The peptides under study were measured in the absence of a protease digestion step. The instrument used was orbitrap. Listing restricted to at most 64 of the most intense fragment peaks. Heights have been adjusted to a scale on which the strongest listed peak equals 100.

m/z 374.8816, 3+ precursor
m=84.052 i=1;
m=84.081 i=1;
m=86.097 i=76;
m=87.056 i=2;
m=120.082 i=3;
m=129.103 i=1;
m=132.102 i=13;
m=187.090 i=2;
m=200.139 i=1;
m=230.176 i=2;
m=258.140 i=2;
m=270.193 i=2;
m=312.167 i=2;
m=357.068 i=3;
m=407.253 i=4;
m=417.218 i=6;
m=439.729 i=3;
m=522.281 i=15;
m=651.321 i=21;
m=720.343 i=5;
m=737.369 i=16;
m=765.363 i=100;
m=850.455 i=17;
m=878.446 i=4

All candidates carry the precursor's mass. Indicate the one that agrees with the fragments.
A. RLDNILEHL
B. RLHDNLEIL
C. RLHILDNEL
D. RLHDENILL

Pick D, RLHDENILL. Matched b and y fragment ions: 2 for A, 6 for B, 3 for C and 8 for D.

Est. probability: 0.99
Fragment annotation: Imm-L/I 86.097, Imm-N 87.056, y1 132.102, b2 270.193, b3 407.253, b7^2 439.729, b4 522.281, b5 651.321, a6 737.369, b6 765.363, a7 850.455, b7 878.446